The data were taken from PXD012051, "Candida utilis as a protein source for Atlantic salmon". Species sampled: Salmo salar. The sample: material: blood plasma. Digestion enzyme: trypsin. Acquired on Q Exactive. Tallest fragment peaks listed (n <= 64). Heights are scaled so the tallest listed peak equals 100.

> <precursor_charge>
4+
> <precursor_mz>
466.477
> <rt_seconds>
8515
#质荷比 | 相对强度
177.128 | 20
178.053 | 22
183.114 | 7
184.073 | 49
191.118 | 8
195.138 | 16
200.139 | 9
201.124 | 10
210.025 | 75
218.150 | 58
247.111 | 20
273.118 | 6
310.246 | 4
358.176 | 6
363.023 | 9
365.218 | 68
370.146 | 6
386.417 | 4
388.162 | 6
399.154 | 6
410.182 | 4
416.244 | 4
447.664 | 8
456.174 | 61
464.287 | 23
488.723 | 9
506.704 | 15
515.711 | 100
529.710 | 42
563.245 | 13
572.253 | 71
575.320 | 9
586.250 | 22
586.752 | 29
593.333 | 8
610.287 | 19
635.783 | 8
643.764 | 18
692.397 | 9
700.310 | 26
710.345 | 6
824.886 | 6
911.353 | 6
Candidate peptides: {"LTDNSLDNFLVEVFAK and a calcium ion in place of two protons (+37.947 Da), position not fixed by the fragments": "highly likely"}
Source protein: Inter-alpha-trypsin inhibitor heavy chain H3 (LOC106565822, A0A1S3LD30) | Neutral mass: 1861.879 Da
Peak identities: {"y2": 218.150, "y3": 365.218, "y3++": 183.114, "y4": 464.287, "y5": 593.333, "y6": 692.397, "y10++": 610.287, "y12++": 710.345, "y14++": 824.886, "y2-H2O": 200.139, "y2-NH3": 201.124, "y5-H2O": 575.320}